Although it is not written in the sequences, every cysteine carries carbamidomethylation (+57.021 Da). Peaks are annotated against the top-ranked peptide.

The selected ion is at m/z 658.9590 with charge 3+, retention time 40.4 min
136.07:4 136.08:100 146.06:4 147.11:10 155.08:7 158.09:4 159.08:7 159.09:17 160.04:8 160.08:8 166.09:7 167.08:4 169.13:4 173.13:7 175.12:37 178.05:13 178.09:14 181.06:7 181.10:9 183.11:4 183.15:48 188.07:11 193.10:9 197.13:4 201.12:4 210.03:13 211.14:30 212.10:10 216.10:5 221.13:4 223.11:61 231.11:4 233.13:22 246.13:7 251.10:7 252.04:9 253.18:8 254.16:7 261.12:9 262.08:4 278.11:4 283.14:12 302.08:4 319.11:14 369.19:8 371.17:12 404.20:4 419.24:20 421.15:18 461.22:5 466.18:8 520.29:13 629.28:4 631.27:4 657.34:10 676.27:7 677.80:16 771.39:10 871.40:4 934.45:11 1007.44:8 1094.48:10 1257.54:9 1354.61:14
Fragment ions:
  136.08 imm(Y)
  158.09 y1-NH3
  175.12 y1
  183.15 internal PL-CO
  211.14 internal PL
  223.11 a2
  233.13 internal YP-CO
  251.10 b2
  261.12 internal YP
  278.11 internal YN
  371.17 internal PLC
  419.24 y3
  421.15 internal CPY
  520.29 y4
  629.28 y9++
  657.34 y5
  677.80 y10++
  771.39 y6
  934.45 y7
  1094.48 y8
  1257.54 y9
  1354.61 y10
Peptide call: SYPLCPYCYNHTPFR, 0.99
Cleavages seen: 10 of 14 | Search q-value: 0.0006

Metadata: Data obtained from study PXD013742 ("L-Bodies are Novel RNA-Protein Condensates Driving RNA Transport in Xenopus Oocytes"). Biological source: Xenopus laevis. Sample conditions: material: oocyte lysate, cross-linked, size-exclusion void-volume fractions; time: stage II oocyte. The peptides result from digestion with trypsin. MS used: Q Exactive.